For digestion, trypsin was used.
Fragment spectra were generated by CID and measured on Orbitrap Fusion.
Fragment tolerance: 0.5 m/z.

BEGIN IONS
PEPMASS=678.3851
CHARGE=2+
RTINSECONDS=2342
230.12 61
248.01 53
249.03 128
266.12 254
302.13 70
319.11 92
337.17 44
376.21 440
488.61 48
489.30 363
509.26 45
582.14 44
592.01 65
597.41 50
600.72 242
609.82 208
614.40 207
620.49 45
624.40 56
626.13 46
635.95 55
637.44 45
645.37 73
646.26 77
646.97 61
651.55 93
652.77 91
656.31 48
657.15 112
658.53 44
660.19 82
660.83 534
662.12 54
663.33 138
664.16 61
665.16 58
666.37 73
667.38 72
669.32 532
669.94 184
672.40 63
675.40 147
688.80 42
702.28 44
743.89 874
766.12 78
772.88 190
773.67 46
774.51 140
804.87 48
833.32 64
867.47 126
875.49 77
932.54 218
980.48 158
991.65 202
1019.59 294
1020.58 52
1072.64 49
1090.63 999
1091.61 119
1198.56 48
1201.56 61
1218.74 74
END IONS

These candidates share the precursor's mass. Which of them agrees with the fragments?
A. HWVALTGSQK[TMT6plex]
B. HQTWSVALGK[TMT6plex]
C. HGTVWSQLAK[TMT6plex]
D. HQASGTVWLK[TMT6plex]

The answer is HQASGTVWLK[TMT6plex], option D. In terms of matched b and y ions, the counts are 4 for A, 6 for B, 5 for C and 15 for D.

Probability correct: 99%
Peak annotations:
mz,ion
376.21,y1
489.30,y2
675.40,y3
774.51,y4
875.49,y5
932.54,y6
1019.59,y7
1090.63,y8
1218.74,y9
609.82,y9²⁺
266.12,b2
337.17,b3
582.14,b6
867.47,b8
980.48,b9
1072.64,y8-H2O
1201.56,y9-NH3
248.01,b2-H2O
249.03,b2-NH3
319.11,b3-H2O
663.33,b7-H2O
669.32,precursor-H2O²⁺
664.16,b7-H2O isotope
1020.58,y7 isotope
1091.61,y8 isotope